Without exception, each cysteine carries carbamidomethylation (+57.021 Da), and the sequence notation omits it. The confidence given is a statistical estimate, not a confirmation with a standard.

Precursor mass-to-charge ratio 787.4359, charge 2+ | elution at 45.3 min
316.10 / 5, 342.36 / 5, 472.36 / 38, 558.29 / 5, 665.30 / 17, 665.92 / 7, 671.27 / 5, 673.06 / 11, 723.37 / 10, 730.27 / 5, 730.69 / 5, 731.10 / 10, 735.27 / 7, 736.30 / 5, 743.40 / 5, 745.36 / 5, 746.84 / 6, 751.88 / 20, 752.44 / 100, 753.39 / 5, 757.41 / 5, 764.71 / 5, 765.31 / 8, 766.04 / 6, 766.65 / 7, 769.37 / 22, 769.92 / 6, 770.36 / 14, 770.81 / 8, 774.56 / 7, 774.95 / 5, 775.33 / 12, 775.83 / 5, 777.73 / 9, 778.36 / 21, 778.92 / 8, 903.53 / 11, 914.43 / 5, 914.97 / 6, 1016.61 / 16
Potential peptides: {"LMGAGKIDEATQLVK": "very likely, 90%"}
Modifications: none; Formula: C68H120N18O22S; Error: +1.7 ppm; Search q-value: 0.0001; Neutral mass: 1572.857 Da; Stretches of unproven order: M2-K6, D8-K15
Fragment annotation: b8-NH3 769.37, precursor-H2O 2+ 778.36, y13 2+ or b13 2+ 665.30, y9 1016.61, y8 903.53, y14 2+ 731.10, b6 558.29, b7 671.27, y3-NH3 342.36

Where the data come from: Sample species: Arabidopsis thaliana. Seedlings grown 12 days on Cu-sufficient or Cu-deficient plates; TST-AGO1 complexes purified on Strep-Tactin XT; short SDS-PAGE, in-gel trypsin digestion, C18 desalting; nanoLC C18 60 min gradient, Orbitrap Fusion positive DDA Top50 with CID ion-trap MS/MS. enzyme=trypsin. The mass spectrometer used was Orbitrap Fusion, with CID as the fragmentation method. Fragment tolerance: 0.5 m/z.